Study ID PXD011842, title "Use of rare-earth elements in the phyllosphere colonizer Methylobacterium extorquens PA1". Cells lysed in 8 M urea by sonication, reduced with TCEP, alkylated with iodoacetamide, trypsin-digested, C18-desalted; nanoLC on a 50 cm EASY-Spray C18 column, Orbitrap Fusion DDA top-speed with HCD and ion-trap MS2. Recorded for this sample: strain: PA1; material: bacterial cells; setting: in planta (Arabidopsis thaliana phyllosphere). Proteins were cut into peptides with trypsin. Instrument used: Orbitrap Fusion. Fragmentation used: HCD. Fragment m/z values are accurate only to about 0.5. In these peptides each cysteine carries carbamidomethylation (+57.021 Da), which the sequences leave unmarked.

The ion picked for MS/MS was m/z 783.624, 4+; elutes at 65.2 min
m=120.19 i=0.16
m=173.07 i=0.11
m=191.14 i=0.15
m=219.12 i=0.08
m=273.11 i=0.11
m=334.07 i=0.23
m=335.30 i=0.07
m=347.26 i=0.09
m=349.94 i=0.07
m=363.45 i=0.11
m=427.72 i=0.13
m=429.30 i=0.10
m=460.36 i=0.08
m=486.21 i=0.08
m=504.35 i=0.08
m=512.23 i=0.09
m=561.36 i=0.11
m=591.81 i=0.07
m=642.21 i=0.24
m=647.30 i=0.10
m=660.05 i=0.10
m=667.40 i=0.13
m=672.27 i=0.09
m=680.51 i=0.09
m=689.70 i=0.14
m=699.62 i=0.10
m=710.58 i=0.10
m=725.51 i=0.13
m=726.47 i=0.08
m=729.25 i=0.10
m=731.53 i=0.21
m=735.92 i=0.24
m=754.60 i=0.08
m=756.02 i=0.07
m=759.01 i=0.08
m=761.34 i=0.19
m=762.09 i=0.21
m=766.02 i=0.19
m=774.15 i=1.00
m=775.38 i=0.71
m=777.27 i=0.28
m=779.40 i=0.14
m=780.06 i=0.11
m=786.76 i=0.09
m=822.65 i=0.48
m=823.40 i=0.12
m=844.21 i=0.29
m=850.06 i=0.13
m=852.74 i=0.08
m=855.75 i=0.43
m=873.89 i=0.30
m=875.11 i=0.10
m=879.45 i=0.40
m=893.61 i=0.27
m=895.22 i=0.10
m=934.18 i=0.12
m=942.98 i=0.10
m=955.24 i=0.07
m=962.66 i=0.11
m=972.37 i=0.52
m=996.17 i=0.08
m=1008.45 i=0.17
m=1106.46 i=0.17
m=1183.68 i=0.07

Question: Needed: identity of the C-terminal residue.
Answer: Arginine, symbol R.

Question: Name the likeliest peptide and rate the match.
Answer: FADYAVGEKIDHVDGMTVEEAEHQIATR (99%)

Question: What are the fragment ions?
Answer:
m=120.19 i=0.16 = immonium F
m=173.07 i=0.11 = unassigned
m=191.14 i=0.15 = a2
m=219.12 i=0.08 = b2
m=273.11 i=0.11 = unassigned
m=334.07 i=0.23 = b3
m=335.30 i=0.07 = unassigned
m=347.26 i=0.09 = y3
m=349.94 i=0.07 = unassigned
m=363.45 i=0.11 = y6^2
m=427.72 i=0.13 = unassigned
m=429.30 i=0.10 = unassigned
m=460.36 i=0.08 = y4
m=486.21 i=0.08 = unassigned
m=504.35 i=0.08 = unassigned
m=512.23 i=0.09 = unassigned
m=561.36 i=0.11 = unassigned
m=591.81 i=0.07 = unassigned
m=642.21 i=0.24 = unassigned
m=647.30 i=0.10 = unassigned
m=660.05 i=0.10 = unassigned
m=667.40 i=0.13 = b6
m=672.27 i=0.09 = unassigned
m=680.51 i=0.09 = unassigned
m=689.70 i=0.14 = unassigned
m=699.62 i=0.10 = unassigned
m=710.58 i=0.10 = unassigned
m=725.51 i=0.13 = y6
m=726.47 i=0.08 = unassigned
m=729.25 i=0.10 = unassigned
m=731.53 i=0.21 = unassigned
m=735.92 i=0.24 = unassigned
m=754.60 i=0.08 = unassigned
m=756.02 i=0.07 = unassigned
m=759.01 i=0.08 = unassigned
m=761.34 i=0.19 = unassigned
m=762.09 i=0.21 = unassigned
m=766.02 i=0.19 = unassigned
m=774.15 i=1.00 = unassigned
m=775.38 i=0.71 = unassigned
m=777.27 i=0.28 = unassigned
m=779.40 i=0.14 = parent-H2O^4
m=780.06 i=0.11 = unassigned
m=786.76 i=0.09 = y14^2
m=822.65 i=0.48 = y22^3
m=823.40 i=0.12 = unassigned
m=844.21 i=0.29 = y15^2
m=850.06 i=0.13 = unassigned
m=852.74 i=0.08 = unassigned
m=855.75 i=0.43 = y23^3
m=873.89 i=0.30 = unassigned
m=875.11 i=0.10 = unassigned
m=879.45 i=0.40 = y24^3
m=893.61 i=0.27 = y16^2
m=895.22 i=0.10 = unassigned
m=934.18 i=0.12 = unassigned
m=942.98 i=0.10 = unassigned
m=955.24 i=0.07 = unassigned
m=962.66 i=0.11 = unassigned
m=972.37 i=0.52 = unassigned
m=996.17 i=0.08 = unassigned
m=1008.45 i=0.17 = unassigned
m=1106.46 i=0.17 = unassigned
m=1183.68 i=0.07 = y10